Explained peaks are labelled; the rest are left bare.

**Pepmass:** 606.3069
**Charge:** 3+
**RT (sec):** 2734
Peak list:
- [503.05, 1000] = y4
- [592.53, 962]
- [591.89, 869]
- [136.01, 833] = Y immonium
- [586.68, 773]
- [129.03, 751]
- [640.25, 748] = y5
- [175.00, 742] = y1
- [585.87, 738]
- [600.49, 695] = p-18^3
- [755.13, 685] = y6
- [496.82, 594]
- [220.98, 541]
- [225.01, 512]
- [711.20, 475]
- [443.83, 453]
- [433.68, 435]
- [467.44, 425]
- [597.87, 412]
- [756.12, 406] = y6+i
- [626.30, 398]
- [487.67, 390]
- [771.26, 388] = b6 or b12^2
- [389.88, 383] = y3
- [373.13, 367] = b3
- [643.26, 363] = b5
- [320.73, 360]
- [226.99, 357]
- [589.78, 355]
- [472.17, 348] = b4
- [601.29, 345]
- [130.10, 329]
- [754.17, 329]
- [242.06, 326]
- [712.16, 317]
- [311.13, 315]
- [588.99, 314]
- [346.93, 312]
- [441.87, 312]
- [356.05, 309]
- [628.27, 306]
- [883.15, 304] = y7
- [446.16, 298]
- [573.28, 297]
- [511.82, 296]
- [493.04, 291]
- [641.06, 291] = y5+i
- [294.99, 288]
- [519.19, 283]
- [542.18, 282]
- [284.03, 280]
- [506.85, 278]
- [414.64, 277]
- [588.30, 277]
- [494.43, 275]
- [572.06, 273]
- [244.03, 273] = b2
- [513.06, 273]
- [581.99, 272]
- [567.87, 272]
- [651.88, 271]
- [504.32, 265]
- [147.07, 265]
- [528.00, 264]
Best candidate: SREVK[+43.0058]QYQDHLNTR
Probability correct: 0.90
PTMs: carbamylation on K5 | Chemical formula: C75H121N27O26 | Calculated monoisotopic mass: 1815.8976 Da | Error: +0.7 ppm | Explained intensity: 29% | Source protein: Spectrin beta chain, erythrocytic (SPTB, P11277) | Protein's organism: Homo sapiens | Observed mass: 1815.899 Da | Stretches of unproven order: S1-R2, Q6-Y7, N12-T13

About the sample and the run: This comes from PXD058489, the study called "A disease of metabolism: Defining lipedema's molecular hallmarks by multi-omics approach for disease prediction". Sample source (organism): Homo sapiens. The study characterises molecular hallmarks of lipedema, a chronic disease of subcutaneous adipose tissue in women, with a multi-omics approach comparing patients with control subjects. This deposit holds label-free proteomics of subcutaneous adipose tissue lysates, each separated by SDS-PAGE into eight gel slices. Experimental condition: run type: fraction series; material: subcutaneous adipose tissue; fraction: gel slice 1. Peptides were produced with trypsin as the protease. MS instrument: Orbitrap Fusion Lumos. Fragments were measured at unit resolution, so match them within 0.5 m/z.